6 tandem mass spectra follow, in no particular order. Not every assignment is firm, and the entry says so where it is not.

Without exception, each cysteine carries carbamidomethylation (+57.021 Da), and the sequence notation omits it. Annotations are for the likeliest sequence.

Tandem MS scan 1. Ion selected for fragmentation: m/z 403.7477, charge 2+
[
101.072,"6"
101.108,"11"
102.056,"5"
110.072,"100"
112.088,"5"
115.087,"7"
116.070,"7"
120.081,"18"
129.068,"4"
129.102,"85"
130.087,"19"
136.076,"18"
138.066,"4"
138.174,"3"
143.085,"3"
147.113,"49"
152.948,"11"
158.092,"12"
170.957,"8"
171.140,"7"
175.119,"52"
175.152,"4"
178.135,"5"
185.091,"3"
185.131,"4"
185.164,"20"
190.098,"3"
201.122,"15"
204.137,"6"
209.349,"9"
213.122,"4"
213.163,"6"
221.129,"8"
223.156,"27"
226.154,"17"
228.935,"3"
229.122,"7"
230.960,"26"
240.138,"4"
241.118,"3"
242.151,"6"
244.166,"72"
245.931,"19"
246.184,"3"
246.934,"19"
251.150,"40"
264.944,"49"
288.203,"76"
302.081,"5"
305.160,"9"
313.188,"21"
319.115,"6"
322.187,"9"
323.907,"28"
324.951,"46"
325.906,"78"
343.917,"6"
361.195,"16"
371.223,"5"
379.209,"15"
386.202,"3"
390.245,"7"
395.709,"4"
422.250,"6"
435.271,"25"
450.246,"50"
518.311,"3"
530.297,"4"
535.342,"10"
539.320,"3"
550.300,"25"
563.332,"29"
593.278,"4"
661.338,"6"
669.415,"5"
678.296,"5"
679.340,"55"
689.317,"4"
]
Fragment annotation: 110.072 immonium H, 129.102 y1-18, 244.166 y2, 450.246 b4, 147.113 y1, 251.150 b2, 563.332 b5, 223.156 a2, 313.188 internal-LQA, 130.087 y1-17, 226.154 y2-18, 361.195 b3-18, 379.209 b3, 101.108 immonium K, 535.342 a5, 101.072 immonium Q, 422.250 a4, 539.320 y5-17
Candidate: HLQALPK - secure, 99%
Explained intensity: 42%; Cleavages seen: 5 of 6

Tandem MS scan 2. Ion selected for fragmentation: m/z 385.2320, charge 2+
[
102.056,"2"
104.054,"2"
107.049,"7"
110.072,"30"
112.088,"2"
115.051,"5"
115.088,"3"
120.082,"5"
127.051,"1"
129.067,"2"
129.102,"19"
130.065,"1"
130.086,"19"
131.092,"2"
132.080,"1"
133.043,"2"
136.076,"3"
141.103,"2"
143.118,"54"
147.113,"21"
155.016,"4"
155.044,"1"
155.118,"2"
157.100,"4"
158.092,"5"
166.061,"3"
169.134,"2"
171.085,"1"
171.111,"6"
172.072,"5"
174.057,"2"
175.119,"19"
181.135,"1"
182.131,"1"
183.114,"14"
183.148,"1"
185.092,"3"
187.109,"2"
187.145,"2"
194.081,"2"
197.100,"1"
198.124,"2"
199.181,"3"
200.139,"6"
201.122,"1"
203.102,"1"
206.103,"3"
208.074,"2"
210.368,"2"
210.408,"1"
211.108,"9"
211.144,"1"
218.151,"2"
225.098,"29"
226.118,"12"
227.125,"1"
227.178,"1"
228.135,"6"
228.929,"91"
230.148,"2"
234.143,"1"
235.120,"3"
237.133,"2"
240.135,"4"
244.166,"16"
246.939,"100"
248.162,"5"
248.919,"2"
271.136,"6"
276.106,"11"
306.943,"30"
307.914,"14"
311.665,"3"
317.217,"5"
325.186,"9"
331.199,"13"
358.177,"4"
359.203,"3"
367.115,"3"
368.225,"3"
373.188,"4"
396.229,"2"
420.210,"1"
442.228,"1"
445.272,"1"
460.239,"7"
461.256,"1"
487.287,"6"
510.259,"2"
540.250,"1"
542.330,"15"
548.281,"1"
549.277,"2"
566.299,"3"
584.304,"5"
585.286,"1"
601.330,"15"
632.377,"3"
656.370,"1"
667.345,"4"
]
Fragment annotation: 147.113 y1, 130.086 y1-17, 129.102 y1-18, 542.330 y5, 325.186 b3, 211.108 b2-17, 200.139 a2, 228.135 b2, 317.217 y3, 131.092 y1-17 M+1, 218.151 y2, 656.370 y6, 201.122 y2-17, 445.272 y4
Candidate: LNPQVAK - probable, 90%
Explained intensity: 16%; Cleavages seen: 6 of 6

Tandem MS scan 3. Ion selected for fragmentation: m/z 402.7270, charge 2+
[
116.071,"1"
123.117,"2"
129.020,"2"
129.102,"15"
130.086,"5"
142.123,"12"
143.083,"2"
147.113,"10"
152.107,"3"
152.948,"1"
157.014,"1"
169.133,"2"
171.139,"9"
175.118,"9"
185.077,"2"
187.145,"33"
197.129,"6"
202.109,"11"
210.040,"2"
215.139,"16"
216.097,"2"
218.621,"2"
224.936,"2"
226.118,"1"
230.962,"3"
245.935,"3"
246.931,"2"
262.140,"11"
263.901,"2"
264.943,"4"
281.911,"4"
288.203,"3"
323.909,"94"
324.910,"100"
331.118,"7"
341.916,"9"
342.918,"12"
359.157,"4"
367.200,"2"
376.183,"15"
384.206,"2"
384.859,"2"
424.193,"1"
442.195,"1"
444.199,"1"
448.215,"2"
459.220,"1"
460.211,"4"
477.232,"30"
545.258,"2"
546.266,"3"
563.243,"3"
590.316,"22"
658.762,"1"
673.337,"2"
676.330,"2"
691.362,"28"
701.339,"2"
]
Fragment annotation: 187.145 a2, 477.232 y4, 691.362 y6, 590.316 y5, 215.139 b2, 129.102 y1-18, 376.183 y3, 262.140 y2, 147.113 y1, 197.129 b2-18, 130.086 y1-17, 359.157 y3-17, 459.220 y4-18
Candidate: ITITNDK - secure, 98%
Explained intensity: 37%; Cleavages seen: 6 of 6

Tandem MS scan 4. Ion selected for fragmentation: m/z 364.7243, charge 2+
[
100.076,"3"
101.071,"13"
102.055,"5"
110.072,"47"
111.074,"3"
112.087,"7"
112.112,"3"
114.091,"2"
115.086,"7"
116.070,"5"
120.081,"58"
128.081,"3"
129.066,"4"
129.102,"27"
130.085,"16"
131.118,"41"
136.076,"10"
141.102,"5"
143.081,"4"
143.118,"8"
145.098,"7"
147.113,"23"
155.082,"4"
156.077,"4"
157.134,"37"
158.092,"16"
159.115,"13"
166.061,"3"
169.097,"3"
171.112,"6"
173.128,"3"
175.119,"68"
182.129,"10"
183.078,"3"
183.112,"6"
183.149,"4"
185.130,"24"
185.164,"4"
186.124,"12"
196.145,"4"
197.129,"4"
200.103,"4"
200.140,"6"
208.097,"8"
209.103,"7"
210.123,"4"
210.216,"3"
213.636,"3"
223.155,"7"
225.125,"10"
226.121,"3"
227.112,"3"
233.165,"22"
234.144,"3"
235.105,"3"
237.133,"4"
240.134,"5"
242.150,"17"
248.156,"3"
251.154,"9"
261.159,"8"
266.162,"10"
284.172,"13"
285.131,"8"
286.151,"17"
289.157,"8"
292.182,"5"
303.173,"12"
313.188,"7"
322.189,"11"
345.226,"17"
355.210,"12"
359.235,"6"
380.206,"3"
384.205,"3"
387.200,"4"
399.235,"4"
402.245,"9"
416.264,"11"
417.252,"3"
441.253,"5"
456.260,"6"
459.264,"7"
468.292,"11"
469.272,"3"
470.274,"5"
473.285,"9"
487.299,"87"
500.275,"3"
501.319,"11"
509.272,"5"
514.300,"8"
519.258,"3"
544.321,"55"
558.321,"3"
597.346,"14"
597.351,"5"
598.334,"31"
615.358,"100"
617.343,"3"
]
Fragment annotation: 615.358 y6, 487.299 y4, 175.119 y1, 598.334 y6-17, 242.150 b3, 158.092 y1-17, 101.071 immonium Q, 416.264 y3, 143.118 a2, 112.087 immonium R-17, 313.188 b4, 171.112 b2, 470.274 y4-17, 200.103 internal-GAA, 399.235 y3-17
Candidate: IGAAQLR - uncertain, 55%; LAGAQLR - outside chance, 30%
More than one peptide fits the precursor and some of the fragments.

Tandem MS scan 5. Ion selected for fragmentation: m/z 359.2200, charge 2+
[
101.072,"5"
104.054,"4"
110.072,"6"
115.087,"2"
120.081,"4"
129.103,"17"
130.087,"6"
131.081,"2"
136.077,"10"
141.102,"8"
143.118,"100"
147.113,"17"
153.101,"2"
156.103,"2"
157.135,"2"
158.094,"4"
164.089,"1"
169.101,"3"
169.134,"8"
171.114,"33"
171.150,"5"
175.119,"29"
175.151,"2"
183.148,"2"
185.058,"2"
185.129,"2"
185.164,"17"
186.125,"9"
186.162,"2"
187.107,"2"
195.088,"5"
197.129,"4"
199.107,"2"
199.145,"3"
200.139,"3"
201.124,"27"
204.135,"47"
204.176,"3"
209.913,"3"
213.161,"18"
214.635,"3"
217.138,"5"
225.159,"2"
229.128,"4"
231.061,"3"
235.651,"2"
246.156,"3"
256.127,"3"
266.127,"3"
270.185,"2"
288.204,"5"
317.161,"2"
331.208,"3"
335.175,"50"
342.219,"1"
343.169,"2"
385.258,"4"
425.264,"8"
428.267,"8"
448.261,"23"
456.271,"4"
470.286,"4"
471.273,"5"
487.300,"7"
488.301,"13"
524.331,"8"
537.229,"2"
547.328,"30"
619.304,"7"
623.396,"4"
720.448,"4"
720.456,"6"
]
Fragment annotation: 143.118 a2, 335.175 y3, 204.135 y2, 171.114 b2, 547.328 y5, 448.261 y4, 213.161 internal-VL, 129.103 y1-18, 147.113 y1, 185.164 internal-VL-28, 186.125 y2-18, 130.087 y1-17, 171.150 internal-VV-28, 104.054 immonium M, 199.145 internal-VV, 270.185 b3, 317.161 y3-18, 153.101 b2-18, 187.107 y2-17
Candidate: AVVLMGK - probable, 85%
Explained intensity: 59%; Cleavages seen: 5 of 6; Source protein: Large ribosomal subunit protein uL10 (Rplp0, P19945); Position in protein: 51-57

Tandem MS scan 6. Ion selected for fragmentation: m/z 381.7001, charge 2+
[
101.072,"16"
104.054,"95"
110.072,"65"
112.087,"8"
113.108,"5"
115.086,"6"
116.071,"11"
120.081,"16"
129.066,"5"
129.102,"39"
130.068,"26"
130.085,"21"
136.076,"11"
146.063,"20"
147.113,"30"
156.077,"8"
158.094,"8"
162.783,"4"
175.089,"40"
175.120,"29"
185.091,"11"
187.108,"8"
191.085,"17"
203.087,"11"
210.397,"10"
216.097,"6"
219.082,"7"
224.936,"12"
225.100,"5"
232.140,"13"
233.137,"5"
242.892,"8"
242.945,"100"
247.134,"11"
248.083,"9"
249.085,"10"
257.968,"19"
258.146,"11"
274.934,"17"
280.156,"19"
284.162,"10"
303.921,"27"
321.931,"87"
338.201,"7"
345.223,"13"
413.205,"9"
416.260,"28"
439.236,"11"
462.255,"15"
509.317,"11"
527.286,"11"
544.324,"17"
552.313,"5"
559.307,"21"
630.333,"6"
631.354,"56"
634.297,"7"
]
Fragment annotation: 104.054 immonium M, 631.354 y6, 175.120 y1, 416.260 y4, 191.085 a2, 544.324 y5, 101.072 immonium Q, 232.140 y2, 345.223 y3, 527.286 y5-17, 112.087 immonium R-17, 158.094 y1-17, 219.082 b2
Candidate: MSQALGR - probable, 95%
Explained intensity: 29%; Cleavages seen: 6 of 6; Source protein: ATP-binding cassette sub-family D member 3 (Abcd3, P16970); Position in protein: 367-373

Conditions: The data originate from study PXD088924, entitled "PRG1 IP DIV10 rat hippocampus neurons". Taxon: Rattus norvegicus. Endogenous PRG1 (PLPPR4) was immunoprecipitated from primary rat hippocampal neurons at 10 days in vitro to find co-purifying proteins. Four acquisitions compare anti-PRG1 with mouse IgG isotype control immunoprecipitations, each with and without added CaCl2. Neurons lysed in NP-40 buffer; overnight immunoprecipitation with anti-PRG1 or IgG isotype control, protein A/G beads, Laemmli elution, SDS-PAGE; LC-MS/MS on Q Exactive HF-X. Sample conditions: material: primary hippocampal neurons, immunoprecipitate; time: 10 days in vitro. The peptides come from proteins digested with trypsin. These spectra were measured on Q Exactive HF-X. Note that fragments of known charge are reported as if singly charged.